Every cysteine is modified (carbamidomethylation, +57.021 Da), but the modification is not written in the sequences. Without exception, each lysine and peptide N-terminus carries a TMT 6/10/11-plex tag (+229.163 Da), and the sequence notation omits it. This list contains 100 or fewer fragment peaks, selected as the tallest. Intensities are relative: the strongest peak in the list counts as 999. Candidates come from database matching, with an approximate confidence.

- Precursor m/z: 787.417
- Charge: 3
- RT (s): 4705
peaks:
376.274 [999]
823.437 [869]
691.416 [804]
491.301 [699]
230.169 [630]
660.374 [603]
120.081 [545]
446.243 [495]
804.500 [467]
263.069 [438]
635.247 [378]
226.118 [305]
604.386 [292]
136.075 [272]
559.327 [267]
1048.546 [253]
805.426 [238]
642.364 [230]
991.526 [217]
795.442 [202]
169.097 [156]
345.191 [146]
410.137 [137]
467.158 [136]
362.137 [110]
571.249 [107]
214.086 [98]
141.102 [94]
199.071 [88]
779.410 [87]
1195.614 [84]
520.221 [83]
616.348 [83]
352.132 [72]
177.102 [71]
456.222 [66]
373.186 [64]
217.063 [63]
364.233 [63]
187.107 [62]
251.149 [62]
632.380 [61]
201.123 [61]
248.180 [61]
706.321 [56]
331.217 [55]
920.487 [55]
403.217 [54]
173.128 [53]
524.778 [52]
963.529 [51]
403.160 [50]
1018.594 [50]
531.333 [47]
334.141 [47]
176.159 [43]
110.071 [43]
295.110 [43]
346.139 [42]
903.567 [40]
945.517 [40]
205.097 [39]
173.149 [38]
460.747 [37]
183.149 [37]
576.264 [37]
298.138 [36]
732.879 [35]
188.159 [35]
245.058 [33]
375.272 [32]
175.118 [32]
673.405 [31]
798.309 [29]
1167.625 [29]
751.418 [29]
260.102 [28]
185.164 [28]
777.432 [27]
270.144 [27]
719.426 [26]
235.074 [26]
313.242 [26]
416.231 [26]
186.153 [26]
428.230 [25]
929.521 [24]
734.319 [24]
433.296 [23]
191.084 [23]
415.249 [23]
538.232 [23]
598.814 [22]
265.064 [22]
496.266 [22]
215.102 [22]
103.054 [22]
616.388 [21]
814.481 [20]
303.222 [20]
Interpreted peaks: 376.27 [y(1)], 491.30 [y(2)], 604.39 [y(3)], 691.42 [y(4)], 804.50 [y(5)], 903.57 [y(6)], 1018.59 [y(7)], 331.22 [b(1)], 446.24 [b(2)], 559.33 [b(3)], 660.37 [b(4)], 823.44 [b(5)], 920.49 [b(6)], 991.53 [b(7)], 1048.55 [b(8)], 1195.61 [b(9)], 673.41 [y(4)-H2O], 428.23 [b(2)-H2O], 642.36 [b(4)-H2O], 805.43 [b(5)-H2O], 303.22 [a(1)], 531.33 [a(3)], 632.38 [a(4)], 795.44 [a(5)], 963.53 [a(7)], 1167.63 [a(9)], 141.10 [int PA-CO], 169.10 [int PA], 173.13 [int IS-CO], 177.10 [int GF-CO], 187.11 [int DV-CO], 201.12 [int IS], 205.10 [int GF], 215.10 [int DV], 226.12 [int PAG], 235.07 [int M(ox)D-CO], 263.07 [int M(ox)D], 295.11 [int FM(ox)], 352.13 [int GFM(ox)], 362.14 [int M(ox)DV], 373.19 [int PAGF], 410.14 [int FM(ox)D], 467.16 [int GFM(ox)D], 520.22 [int PAGFM(ox)], 635.25 [int PAGFM(ox)D], 120.08 [F immonium], 136.08 [Y immonium], 230.17 [whole tag]
Assignment: TDITYPAGFM(ox)DVISIDK
Assignment confidence: very strong
Mods: oxidation on M10
Molecular formula: C101[13C]8H172N20[15N]2O33S
Intensity explained: 83%
Bond coverage: 16 of 16
Protein: Small ribosomal subunit protein eS4 (Rps4x, P62702)
Species: Mus musculus
Measured neutral mass: 2359.229 Da

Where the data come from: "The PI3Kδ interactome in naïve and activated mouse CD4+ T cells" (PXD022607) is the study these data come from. The origin of the sample is Mus musculus. Peptides were produced with trypsin as the protease. The instrument was Q Exactive Plus, and the fragmentation method was HCD.